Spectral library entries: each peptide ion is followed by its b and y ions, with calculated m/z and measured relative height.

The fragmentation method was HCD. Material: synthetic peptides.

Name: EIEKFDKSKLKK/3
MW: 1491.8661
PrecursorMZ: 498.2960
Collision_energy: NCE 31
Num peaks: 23
147.1128 659 y1+
243.1339 170 b2+
258.6970 19 y4++
275.2078 132 y2+
302.2130 207 y5++
366.2605 509 y6++
372.1765 38 b3+
388.2918 132 y3+
423.7740 75 y7++
489.2505 113 b8++
497.3082 377 y8++
516.3868 170 y4+
561.3557 452 y9++
603.4188 377 y5+
609.8401 75 b10++
625.8770 999 y10++
647.3399 38 b5+
673.8876 603 b11++
682.4190 132 y11++
731.5138 75 y6+
762.3668 113 b6+
846.5407 38 y7+
993.6091 75 y8+

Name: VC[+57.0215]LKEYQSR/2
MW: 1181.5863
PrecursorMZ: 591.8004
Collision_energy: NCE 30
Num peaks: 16
175.1190 60 y1+
260.1064 599 b2+
262.1510 60 y2+
373.1904 100 b3+
390.2096 60 y3+
405.7089 110 y6++
462.2509 190 y7++
542.2662 999 y8++
553.2729 300 y4+
630.3279 80 b5+
682.3155 589 y5+
793.3913 40 b6+
810.4105 669 y6+
921.4499 20 b7+
923.4945 729 y7+
1083.5251 70 y8+

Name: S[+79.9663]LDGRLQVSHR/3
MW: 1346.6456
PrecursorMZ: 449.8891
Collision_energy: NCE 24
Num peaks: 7
175.1190 10 y1+
370.2141 10 y6++
399.2099 50 y3+
476.7754 230 y8++
498.2783 50 y4+
534.2889 999 y9++
590.8309 150 y10++

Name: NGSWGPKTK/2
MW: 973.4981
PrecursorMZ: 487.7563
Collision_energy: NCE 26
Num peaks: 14
147.1128 190 y1+
172.0717 500 b2+
248.1605 210 y2+
259.1037 350 b3+
358.7081 90 y6++
402.2242 350 y7++
430.7349 599 y8++
473.3082 250 y4+
502.2045 30 b5+
530.3297 879 y5+
716.4090 999 y6+
727.3522 30 b7+
803.4410 460 y7+
860.4625 210 y8+

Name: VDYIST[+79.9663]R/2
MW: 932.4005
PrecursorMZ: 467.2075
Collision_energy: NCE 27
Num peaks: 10
175.1190 310 y1+
215.1026 769 b2+
356.1330 20 y2+
360.1598 160 y5++
378.1660 290 b3+
443.1650 370 y3+
491.2500 30 b4+
556.2491 460 y4+
719.3124 999 y5+
834.3394 769 y6+